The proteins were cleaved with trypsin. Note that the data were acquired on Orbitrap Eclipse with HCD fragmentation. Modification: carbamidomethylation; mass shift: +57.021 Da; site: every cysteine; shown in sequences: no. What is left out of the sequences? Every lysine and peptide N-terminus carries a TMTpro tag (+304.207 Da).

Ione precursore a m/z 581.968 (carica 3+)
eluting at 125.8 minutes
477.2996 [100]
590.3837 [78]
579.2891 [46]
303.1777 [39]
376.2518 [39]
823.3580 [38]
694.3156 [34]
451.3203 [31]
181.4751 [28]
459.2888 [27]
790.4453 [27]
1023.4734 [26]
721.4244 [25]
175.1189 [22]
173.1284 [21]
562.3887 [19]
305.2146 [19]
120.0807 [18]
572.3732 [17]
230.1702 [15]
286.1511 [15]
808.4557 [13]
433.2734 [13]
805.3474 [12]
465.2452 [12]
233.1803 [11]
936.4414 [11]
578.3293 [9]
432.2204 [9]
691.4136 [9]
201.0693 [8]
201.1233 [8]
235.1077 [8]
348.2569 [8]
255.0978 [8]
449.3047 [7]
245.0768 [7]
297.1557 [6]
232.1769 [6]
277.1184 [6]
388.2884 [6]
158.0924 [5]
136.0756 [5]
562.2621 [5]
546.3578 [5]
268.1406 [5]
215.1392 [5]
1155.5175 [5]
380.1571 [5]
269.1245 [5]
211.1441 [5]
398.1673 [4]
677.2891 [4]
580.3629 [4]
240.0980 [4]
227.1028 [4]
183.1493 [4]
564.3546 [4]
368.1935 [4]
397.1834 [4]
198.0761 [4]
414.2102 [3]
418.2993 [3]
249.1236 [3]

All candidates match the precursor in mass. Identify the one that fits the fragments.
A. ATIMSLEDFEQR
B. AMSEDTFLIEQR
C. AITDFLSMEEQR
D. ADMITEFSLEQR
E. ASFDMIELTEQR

A

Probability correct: 0.99
Assigned peaks:
immonium F	120.0807
y1-NH3	158.0924
int(SL-CO)	173.1284
y1	175.1189
int(SL)	201.1233
int(TI)	215.1392
int(ED)	245.0768
int(FE-CO)	249.1236
int(FE)	277.1184
y2-NH3	286.1511
y2	303.1777
intact tag	305.2146
a1	348.2569
b1	376.2518
y3-H2O	414.2102
y3	432.2204
a2	449.3047
b2-H2O	459.2888
b2	477.2996
y4-NH3	562.2621
a3	562.3887
b3-H2O	572.3732
y4	579.2891
b3	590.3837
y5-NH3	677.2891
y5	694.3156
b4	721.4244
b5-H2O	790.4453
y6-H2O	805.3474
b5	808.4557
y6	823.3580
y7	936.4414
y8	1023.4734